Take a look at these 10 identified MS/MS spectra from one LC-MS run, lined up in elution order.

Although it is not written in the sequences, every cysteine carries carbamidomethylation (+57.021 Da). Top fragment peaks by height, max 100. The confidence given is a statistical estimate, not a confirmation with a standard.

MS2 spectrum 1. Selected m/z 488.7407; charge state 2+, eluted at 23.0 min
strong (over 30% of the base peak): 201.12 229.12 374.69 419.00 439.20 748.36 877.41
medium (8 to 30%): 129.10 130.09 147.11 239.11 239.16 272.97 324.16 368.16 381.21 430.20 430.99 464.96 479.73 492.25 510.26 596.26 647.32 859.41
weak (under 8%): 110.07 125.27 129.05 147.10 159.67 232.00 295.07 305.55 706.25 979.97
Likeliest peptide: VETHEAYK
Estimated probability: 0.99
Runners-up: none
Mods: none; Cleavages seen: 6 of 7; Source protein: Ribosyldihydronicotinamide dehydrogenase [quinone] (NQO2, P16083); Residues: 70-77; Order taken from the database: A6-Y7
Ions assigned:
748.36: y6+
201.12: a2+
229.12: b2+
374.69: y6++
439.20: y7++
877.41: y7+
147.11: y1+
381.21: y3+
430.20: y7-H2O++
510.26: y4+
647.32: y5+
129.10: y1-H2O+
479.73: p-H2O++
596.26: b5+
859.41: y7-H2O+
239.11: internal TH
130.09: y1-NH3+
368.16: internal ETH
492.25: y4-H2O+
324.16: y5++
110.07: H immonium

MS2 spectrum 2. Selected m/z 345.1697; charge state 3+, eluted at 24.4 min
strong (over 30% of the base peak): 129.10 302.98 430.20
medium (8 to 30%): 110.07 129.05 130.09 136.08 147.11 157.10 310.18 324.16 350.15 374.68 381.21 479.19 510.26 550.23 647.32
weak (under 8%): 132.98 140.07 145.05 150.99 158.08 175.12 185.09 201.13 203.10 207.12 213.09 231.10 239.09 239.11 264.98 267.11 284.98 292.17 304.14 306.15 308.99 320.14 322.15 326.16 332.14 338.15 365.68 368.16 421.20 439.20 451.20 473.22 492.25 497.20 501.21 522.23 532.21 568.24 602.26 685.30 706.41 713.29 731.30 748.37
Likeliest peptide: GVETHEAYK
Estimated probability: 0.99
Runners-up: none
Mods: none; Cleavages seen: 8 of 8; Source protein: Ribosyldihydronicotinamide dehydrogenase [quinone] (NQO2, P16083); Residues: 69-77; Order taken from the database: none
Ions assigned:
129.10: a2+
430.20: y7-H2O++
324.16: y5++
147.11: y1+
510.26: y4+
130.09: y1-NH3+
647.32: y5+
350.15: internal ETH-H2O
374.68: y6++
110.07: H immonium
136.08: Y immonium
157.10: b2+
381.21: y3+
310.18: y2+
492.25: y4-H2O+
439.20: y7++
267.11: internal HE
368.16: internal ETH
239.11: internal TH
501.21: internal HEAY
320.14: internal HEA-H2O
497.20: internal ETHE
203.10: internal ET-CO
338.15: internal HEA
213.09: internal ET-H2O
326.16: y8+++
365.68: y6-H2O++
292.17: y2-H2O+
231.10: internal ET

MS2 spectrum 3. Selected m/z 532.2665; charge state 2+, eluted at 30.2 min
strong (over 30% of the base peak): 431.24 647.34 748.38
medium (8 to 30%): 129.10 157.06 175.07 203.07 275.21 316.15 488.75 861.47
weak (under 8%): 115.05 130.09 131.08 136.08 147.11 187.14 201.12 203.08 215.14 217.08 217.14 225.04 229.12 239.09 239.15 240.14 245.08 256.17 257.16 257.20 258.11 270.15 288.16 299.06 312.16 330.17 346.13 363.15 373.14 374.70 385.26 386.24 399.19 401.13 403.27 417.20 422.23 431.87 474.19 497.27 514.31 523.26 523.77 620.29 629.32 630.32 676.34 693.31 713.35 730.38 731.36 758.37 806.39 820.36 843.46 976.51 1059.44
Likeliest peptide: SDITDEQKK
Estimated probability: 0.99
Runners-up: none
Mods: none; Cleavages seen: 7 of 8; Source protein: Ribosyldihydronicotinamide dehydrogenase [quinone] (NQO2, P16083); Residues: 83-91; Order taken from the database: D5-E6
Ions assigned:
748.38: y6+
647.34: y5+
431.24: y7++
861.47: y7+
203.07: b2+
175.07: a2+
129.10: y1-H2O+
316.15: b3+
488.75: y8++
275.21: y2+
201.12: internal DI-CO
147.11: y1+
417.20: b4+
374.70: y6++
403.27: y3+
730.38: y6-H2O+
523.26: p-H2O++
474.19: internal TDEQ
215.14: internal IT
731.36: y6-NH3+
130.09: y1-NH3+
187.14: internal IT-CO
386.24: y3-NH3+
422.23: y7-H2O++
217.08: internal TD
843.46: y7-H2O+
257.16: internal QK
288.16: a3+
258.11: internal EQ
385.26: y3-H2O+
630.32: y5-NH3+
245.08: internal DE
346.13: internal TDE
229.12: internal DI
399.19: b4-H2O+
629.32: y5-H2O+
257.20: y2-H2O+
373.14: internal DEQ
312.16: internal DIT-H2O
330.17: internal DIT

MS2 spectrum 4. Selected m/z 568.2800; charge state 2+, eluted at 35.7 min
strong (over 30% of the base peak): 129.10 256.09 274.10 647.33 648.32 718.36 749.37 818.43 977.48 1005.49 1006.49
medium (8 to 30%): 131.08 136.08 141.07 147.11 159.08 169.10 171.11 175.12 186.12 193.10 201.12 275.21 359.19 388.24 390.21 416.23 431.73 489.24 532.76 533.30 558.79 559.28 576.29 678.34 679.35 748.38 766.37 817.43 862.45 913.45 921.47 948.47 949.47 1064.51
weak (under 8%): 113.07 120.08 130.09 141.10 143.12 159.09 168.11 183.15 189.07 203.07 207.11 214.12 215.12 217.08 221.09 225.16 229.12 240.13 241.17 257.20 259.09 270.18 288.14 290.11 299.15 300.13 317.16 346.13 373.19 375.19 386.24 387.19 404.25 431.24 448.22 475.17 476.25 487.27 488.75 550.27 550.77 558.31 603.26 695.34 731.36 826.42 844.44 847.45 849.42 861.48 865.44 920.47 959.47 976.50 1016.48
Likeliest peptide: ASDITDEQ[Deamidated]KK
Estimated probability: 0.99
Runners-up: none
Mods: deamidation on Q8; Cleavages seen: 9 of 9; Source protein: Ribosyldihydronicotinamide dehydrogenase [quinone] (NQO2, P16083); Residues: 82-91; Order taken from the database: none
Ions assigned:
749.37: y6+
274.10: b3+
129.10: y1-H2O+
648.32: y5+
256.09: b3-H2O+
977.48: y8+
862.45: y7+
275.21: y2+
532.76: y9++
359.19: a4+
559.28: p-H2O++
131.08: a2+
159.08: b2+
533.30: y4+
489.24: y8++
141.07: b2-H2O+
431.73: y7++
147.11: y1+
1064.51: y9+
475.17: internal TDEQ[Deamidated]
731.36: y6-H2O+
404.25: y3+
130.09: y1-NH3+
346.13: internal TDE
387.19: b4+
257.20: y2-H2O+
386.24: y3-H2O+
959.47: y8-H2O+
844.44: y7-H2O+
603.26: b6+

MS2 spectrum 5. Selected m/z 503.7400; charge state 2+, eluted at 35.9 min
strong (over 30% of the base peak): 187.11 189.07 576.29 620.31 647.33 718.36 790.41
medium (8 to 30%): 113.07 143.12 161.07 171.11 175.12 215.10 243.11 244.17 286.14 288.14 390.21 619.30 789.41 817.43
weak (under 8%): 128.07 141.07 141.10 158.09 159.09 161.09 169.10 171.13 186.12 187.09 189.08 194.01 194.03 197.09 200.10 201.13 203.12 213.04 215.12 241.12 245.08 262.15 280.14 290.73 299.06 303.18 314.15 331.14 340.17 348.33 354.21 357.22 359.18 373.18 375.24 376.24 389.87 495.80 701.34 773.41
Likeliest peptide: [Acetyl]-M[Oxidation]VAAWSQR
Estimated probability: 0.90
Runners-up: none
Mods: acetylation on the N-terminus and oxidation on M1; Cleavages seen: 7 of 7; Source protein: Ribosyldihydronicotinamide dehydrogenase [quinone] (NQO2, P16083); Residues: 204-211; Order taken from the database: none
Ions assigned:
718.36: y6+
647.33: y5+
576.29: y4+
817.43: y7+
390.21: y3+
175.12: y1+
373.18: y3-NH3+
303.18: y2+
701.34: y6-NH3+
159.09: W immonium
158.09: y1-NH3+
280.14: y4-NH3++

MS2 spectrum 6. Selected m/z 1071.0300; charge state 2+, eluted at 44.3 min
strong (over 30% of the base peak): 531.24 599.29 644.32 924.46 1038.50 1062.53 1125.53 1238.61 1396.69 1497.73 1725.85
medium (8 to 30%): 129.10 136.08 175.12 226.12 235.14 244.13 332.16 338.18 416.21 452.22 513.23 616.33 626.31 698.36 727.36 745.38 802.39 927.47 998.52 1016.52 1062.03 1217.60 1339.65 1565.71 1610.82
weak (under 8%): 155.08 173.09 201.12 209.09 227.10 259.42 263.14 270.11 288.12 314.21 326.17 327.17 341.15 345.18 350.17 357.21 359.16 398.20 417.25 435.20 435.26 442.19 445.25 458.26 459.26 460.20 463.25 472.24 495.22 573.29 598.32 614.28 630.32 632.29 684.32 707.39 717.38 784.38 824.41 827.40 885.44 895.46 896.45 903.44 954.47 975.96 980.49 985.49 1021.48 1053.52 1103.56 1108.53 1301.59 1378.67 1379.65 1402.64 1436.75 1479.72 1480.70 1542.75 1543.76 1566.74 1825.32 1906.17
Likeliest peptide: ATDKDITGTLSNPEVFNYGV
Estimated probability: 0.90
Runners-up: none
Mods: none; Cleavages seen: 14 of 19; Source protein: Ribosyldihydronicotinamide dehydrogenase [quinone] (NQO2, P16083); Residues: 51-70; Order taken from the database: A1-T2, F16-V20
Ions assigned:
1497.73: y14+
924.46: y8+
1396.69: y13+
1125.53: y10+
531.24: b5+
644.32: b6+
599.29: y5+
1038.50: y9+
1238.61: y11+
1062.53: p-NH3++
1725.85: y16+
513.23: b5-H2O+
1610.82: y15+
244.13: internal DK
1339.65: y12+
698.36: y6+
616.33: a6+
1062.03: p-H2O++
1217.60: b12+
745.38: b7+
727.36: b7-H2O+
416.21: b4+
626.31: b6-H2O+
136.08: Y immonium
927.47: y17++
1016.52: b10+
802.39: b8+
998.52: b10-H2O+
1479.72: y14-H2O+
885.44: b9-H2O+
903.44: b9+
398.20: b4-H2O+
341.15: internal NPE
359.16: internal DKD
1480.70: y14-NH3+
345.18: internal TDK
227.10: internal PE
460.20: internal TDKD
1379.65: y13-NH3+
326.17: internal PEV
827.40: y7+
1378.67: y13-H2O+
155.08: b2-H2O+
784.38: b8-H2O+
270.11: b3-H2O+
717.38: a7+
1103.56: b11+
1021.48: y9-NH3+
1543.76: b15+ iso1
209.09: internal PE-H2O
201.12: internal LS
458.26: internal KDIT
357.21: internal KDI
1542.75: b15+
975.96: y18-H2O++
327.17: internal TDK-H2O
472.24: internal DKDI
173.09: b2+
288.12: b3+

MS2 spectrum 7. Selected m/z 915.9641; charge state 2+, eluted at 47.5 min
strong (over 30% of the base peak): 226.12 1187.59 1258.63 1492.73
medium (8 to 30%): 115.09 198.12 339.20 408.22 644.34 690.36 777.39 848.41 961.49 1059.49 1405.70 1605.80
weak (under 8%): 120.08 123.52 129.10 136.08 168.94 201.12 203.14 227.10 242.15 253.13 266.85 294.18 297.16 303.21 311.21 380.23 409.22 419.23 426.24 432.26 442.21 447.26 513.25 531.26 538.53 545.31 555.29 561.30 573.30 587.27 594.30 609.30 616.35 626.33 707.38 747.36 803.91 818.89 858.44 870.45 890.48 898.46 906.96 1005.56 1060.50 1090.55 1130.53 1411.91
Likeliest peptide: PQISFAPEIASEEERK
Estimated probability: 0.99
Runners-up: none
Mods: none; Cleavages seen: 12 of 15; Source protein: Ribosyldihydronicotinamide dehydrogenase [quinone] (NQO2, P16083); Residues: 187-202; Order taken from the database: P1-Q2, S11-E12, R15-K16
Ions assigned:
226.12: b2+
1187.59: y10+
1258.63: y11+
1492.73: y13+
339.20: b3+
777.39: y6+
1605.80: y14+
644.34: b6+
1405.70: y12+
848.41: y7+
198.12: a2+
961.49: y8+
408.22: b4-H2O+
616.35: a6+
311.21: a3+
555.29: b5-H2O+
426.24: b4+
573.30: b5+
906.96: p-H2O++
432.26: y3+
227.10: internal PE
626.33: b6-H2O+
120.08: F immonium
561.30: y4+
870.45: b8+
1090.55: y9+
858.44: y15-H2O++
545.31: a5+
594.30: y10++
419.23: internal ISFA
201.12: internal IS
303.21: y2+
242.15: internal QI
129.10: y1-H2O+

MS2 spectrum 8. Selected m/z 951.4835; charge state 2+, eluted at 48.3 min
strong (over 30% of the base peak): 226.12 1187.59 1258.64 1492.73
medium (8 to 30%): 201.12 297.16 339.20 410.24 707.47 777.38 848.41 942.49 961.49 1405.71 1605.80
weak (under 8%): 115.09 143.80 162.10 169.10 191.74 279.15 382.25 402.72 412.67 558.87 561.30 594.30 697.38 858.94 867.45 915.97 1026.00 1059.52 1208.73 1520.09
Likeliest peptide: APQISFAPEIASEEERK
Estimated probability: 0.99
Runners-up: none
Mods: none; Cleavages seen: 11 of 16; Source protein: Ribosyldihydronicotinamide dehydrogenase [quinone] (NQO2, P16083); Residues: 186-202; Order taken from the database: P8-E9, S12-E13, E14-K17
Ions assigned:
1187.59: y10+
1492.73: y13+
226.12: internal PQ
1258.64: y11+
1405.71: y12+
339.20: internal PQI
1605.80: y14+
410.24: b4+
201.12: internal IS
297.16: b3+
777.38: y6+
848.41: y7+
961.49: y8+
942.49: p-H2O++
858.94: y15-NH3++
915.97: y16++
382.25: a4+
697.38: b7-H2O+
867.45: y15++
594.30: y10++
169.10: b2+
561.30: y4+
279.15: b3-H2O+

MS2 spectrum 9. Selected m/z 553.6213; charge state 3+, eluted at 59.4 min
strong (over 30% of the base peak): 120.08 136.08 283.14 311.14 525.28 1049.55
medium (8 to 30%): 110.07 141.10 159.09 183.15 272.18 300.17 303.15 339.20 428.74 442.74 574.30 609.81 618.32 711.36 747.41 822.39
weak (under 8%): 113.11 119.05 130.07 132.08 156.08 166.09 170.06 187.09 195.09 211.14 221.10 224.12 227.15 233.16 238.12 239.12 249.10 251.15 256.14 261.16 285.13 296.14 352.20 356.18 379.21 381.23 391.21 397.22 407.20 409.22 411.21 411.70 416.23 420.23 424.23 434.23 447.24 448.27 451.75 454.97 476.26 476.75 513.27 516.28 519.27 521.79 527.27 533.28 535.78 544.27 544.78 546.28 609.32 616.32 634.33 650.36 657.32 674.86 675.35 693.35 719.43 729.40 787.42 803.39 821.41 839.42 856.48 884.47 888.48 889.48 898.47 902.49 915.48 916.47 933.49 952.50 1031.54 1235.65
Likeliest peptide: YFLWPLQHGTLHF
Estimated probability: 0.99
Runners-up: none
Mods: none; Cleavages seen: 10 of 12; Source protein: Ribosyldihydronicotinamide dehydrogenase [quinone] (NQO2, P16083); Residues: 167-179; Order taken from the database: Y1-F2, G9-T10
Ions assigned:
283.14: a2+
136.08: Y immonium
525.28: y9++
120.08: F immonium
311.14: b2+
1049.55: y9+
159.09: W immonium
110.07: H immonium
711.36: y6+
303.15: y2+
272.18: internal LW-CO
618.32: y10++
300.17: internal LW
183.15: internal PL-CO
574.30: y5+
339.20: internal PLQ
822.39: y7-NH3+
609.81: y10-NH3++
233.16: internal FL-CO
952.50: y8+
409.22: internal HGTL
211.14: internal PL
634.33: internal PLQHGT
424.23: b3+
476.75: y8++
821.41: y7-H2O+
411.70: y7-NH3++
516.28: y9-H2O++
839.42: y7+
411.21: y7-H2O++
476.26: internal PLQH
1031.54: y9-H2O+
261.16: internal FL
397.22: internal LWP
285.13: y2-H2O+
356.18: y6++
251.15: internal LH
416.23: y3+
166.09: y1+
693.35: y6-H2O+
533.28: internal PLQHG
379.21: internal LQH
296.14: internal HGT
447.24: internal FLW
352.20: internal TLH
195.09: internal HG
674.86: y11++
609.32: y10-H2O++

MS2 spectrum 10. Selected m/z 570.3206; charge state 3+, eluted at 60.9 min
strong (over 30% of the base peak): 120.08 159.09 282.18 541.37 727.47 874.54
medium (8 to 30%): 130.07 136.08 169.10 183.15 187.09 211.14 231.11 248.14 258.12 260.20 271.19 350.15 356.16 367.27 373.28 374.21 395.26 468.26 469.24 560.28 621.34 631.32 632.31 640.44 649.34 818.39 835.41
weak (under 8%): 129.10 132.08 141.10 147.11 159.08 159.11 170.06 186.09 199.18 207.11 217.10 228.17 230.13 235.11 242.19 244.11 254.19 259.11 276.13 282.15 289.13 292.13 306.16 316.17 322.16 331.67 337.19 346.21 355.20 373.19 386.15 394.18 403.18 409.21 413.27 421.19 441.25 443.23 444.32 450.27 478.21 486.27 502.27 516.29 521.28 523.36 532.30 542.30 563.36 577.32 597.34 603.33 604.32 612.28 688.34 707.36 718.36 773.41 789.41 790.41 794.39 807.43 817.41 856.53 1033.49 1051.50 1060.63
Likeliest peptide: QFPLYWFSVPAILK
Estimated probability: 0.99
Runners-up: none
Mods: none; Cleavages seen: 12 of 13; Source protein: Ribosyldihydronicotinamide dehydrogenase [quinone] (NQO2, P16083); Residues: 101-114; Order taken from the database: Q1-F2
Ions assigned:
541.37: y5+
120.08: F immonium
727.47: y7+
159.09: W immonium
874.54: y8+
282.18: internal PAI
835.41: b6+
649.34: b5+
169.10: internal PA
374.21: internal PLY
356.16: b3-NH3+
640.44: y6+
469.24: b4-NH3+
631.32: b5-H2O+
136.08: Y immonium
260.20: y2+
271.19: y5++
211.14: internal PL
468.26: b4-H2O+
395.26: internal PAIL
632.31: b5-NH3+
183.15: internal PL-CO
248.14: a2+
350.15: internal YW
818.39: b6-NH3+
258.12: b2-H2O+
621.34: a5+
373.28: y3+
560.28: internal PLYW
486.27: b4+
276.13: b2+
147.11: y1+
217.10: internal FS-H2O
1060.63: y9+
817.41: b6-H2O+
444.32: y4+
355.20: internal SVPA
129.10: y1-H2O+
707.36: internal PLYWF
141.10: internal PA-CO
403.18: internal WFS-H2O
856.53: y8-H2O+
373.19: b3+
603.33: y10-H2O++
207.11: internal FS-CO
235.11: internal FS
322.16: internal YW-CO
521.28: internal FPLY
1051.50: b8-H2O+
242.19: y2-H2O+
421.19: internal WFS
794.39: internal PLYWFS
259.11: b2-NH3+

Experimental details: The specimen is from Homo sapiens. Fragment ions were generated by HCD.